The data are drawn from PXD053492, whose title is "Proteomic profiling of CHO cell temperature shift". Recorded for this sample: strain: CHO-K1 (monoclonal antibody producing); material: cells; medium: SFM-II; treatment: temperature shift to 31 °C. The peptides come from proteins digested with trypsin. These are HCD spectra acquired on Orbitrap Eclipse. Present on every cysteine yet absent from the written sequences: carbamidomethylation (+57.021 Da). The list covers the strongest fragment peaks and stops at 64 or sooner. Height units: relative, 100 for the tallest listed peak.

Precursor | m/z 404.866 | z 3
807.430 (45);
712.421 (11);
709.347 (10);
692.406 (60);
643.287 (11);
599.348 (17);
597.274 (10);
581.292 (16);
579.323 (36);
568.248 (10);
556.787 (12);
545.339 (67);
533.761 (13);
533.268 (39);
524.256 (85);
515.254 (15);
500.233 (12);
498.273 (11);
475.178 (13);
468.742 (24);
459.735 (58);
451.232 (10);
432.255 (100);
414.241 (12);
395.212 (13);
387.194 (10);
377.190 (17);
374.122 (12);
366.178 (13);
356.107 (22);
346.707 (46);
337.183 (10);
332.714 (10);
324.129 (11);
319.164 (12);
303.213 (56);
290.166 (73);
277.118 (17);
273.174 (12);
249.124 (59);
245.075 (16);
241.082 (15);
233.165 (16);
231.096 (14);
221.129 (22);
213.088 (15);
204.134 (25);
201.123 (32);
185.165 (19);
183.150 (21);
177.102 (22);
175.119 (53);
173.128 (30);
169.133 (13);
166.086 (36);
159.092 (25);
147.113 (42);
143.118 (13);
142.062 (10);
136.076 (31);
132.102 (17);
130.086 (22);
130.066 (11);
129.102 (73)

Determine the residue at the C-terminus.
Arginine, R.

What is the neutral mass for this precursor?
With 1.00728 as the proton mass, (m/z − 1.00728) × 3 = 1211.576 Da.

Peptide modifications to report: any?
None to report.

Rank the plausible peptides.
- FEEDFIEKR (confidence 0.99)

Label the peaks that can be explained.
{"y3": 432.255, "y8-H2O^2+": 524.256, "y4": 545.339, "y5": 692.406, "a2": 249.124, "y7-H2O^2+": 459.735, "y2": 303.213, "y1": 175.119, "y5^2+": 346.707, "y6": 807.430, "y8^2+": 533.268, "y7^2+": 468.742, "b2": 277.118, "int ED": 245.075, "y6-H2O^2+": 395.212, "y3-H2O": 414.241, "y4^2+": 273.174}

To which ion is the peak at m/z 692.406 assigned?
It is y5 at m/z 692.406: the last 5 residues (FIEKR), charge 1+.

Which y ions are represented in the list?
y1, y2, y3, y4, y5, y6, y7 and y8.

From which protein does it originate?
Sorting nexin (Snx33, G3H0E5), residues 298 to 306.